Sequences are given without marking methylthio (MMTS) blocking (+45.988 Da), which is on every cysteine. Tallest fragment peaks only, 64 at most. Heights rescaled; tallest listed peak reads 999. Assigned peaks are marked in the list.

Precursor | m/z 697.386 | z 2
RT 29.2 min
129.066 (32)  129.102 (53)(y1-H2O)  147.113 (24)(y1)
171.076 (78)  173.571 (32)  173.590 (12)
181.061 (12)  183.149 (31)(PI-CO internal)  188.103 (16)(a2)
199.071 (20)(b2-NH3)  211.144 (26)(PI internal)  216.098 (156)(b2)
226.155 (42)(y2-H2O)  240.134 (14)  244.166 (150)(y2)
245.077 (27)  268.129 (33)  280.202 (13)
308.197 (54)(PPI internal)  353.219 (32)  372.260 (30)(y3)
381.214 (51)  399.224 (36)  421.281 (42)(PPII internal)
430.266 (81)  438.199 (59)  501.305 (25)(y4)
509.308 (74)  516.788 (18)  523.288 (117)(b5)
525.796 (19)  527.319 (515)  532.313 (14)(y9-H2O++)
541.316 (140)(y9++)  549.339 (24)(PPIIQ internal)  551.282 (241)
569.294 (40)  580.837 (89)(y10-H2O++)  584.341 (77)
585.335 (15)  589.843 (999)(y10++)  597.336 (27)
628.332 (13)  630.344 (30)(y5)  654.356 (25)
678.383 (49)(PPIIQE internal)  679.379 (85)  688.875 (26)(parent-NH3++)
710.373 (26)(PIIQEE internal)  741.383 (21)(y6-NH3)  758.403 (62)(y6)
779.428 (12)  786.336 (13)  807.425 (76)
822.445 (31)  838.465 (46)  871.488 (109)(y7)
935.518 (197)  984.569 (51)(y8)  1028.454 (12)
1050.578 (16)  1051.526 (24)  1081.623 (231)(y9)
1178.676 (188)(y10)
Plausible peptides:
1) TNPPIIQEEKPK, probability 99%
Molecular formula: C62H104N16O20; Explained intensity: 58%; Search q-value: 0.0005; Protein match: Protein disulfide-isomerase A3 (Pdia3, P27773); Protein's organism: Mus musculus; Measured neutral mass: 1392.757 Da

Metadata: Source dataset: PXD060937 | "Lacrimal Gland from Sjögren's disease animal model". Sample organism: Mus musculus. Proteins were cut into peptides with trypsin. The spectra come from Orbitrap Fusion ETD, and fragmentation was by HCD.